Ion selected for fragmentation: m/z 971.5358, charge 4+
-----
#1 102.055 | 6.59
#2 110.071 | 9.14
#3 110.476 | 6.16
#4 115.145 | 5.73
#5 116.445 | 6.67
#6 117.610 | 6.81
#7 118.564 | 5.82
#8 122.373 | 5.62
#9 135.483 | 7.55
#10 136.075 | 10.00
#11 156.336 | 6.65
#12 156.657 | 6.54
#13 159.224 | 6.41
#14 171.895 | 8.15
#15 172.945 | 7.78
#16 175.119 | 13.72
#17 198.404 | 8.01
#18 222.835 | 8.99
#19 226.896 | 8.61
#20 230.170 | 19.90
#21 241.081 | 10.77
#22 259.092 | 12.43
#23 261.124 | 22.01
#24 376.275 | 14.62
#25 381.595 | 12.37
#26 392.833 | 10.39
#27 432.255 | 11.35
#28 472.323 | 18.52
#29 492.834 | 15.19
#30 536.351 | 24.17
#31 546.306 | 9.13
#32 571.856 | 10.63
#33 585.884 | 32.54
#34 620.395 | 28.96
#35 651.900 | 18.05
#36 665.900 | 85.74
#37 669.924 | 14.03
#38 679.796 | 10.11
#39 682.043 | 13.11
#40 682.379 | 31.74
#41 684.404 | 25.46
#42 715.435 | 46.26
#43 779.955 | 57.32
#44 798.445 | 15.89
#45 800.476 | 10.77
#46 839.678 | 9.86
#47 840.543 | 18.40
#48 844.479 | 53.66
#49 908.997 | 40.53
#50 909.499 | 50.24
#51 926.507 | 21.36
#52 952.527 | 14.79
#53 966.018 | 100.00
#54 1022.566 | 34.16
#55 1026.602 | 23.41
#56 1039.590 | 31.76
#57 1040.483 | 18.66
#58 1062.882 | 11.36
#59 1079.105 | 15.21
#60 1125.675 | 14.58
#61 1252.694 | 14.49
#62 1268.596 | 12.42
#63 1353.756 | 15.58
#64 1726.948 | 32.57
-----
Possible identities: {"[TMT6plex]-K[TMT6plex]GQVLSVC[Carbamidomethyl]VEEENIIPYITNVLQNPDLALR": "firm, 99%"}
Mods: a TMT 6/10/11-plex tag on the N-terminus, a TMT 6/10/11-plex tag on K1 and carbamidomethylation on C8 | Molecular formula: C167[13C]8H290N42[15N]2O52S | Monoisotopic mass: 3882.1331 Da | Precursor mass error: -4.9 ppm | Explained intensity: 66% | Backbone bonds with an ion: 19 of 29 | Protein match: Clathrin heavy chain (CLTC, A0ABI7Z5T9) | Residues: 321-350 | Species: Felis catus | Measured neutral mass: 3882.114 Da | Order taken from the database: K1-L5, P16-I18, N20-V21, P25-D26, L27-L29
Annotated peaks: 102.055: E immonium, 136.075: Y immonium, 175.119: y1, 230.170: whole tag, 241.081: internal EE-H2O, 259.092: internal EE, 261.124: internal PY, 472.323: y4, 492.834: b5^2+, 536.351: b6^2+, 585.884: b7^2+, 665.900: b8^2+, 684.404: y6, 715.435: b9^2+, 779.955: b10^2+, 798.445: y7, 844.479: b11^2+, 908.997: b12^2+, 909.499: b12^2+ 13C, 926.507: y8, 966.018: b13^2+, 1022.566: b14^2+, 1039.590: y9, 1079.105: b15^2+, 1252.694: y11, 1353.756: y12, 1726.948: y15

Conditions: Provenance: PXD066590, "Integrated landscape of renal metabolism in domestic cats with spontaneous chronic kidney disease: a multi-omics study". Organism(s): Felis catus. Peptides were generated by digestion with trypsin. The instrument in this experiment was Orbitrap Fusion Lumos.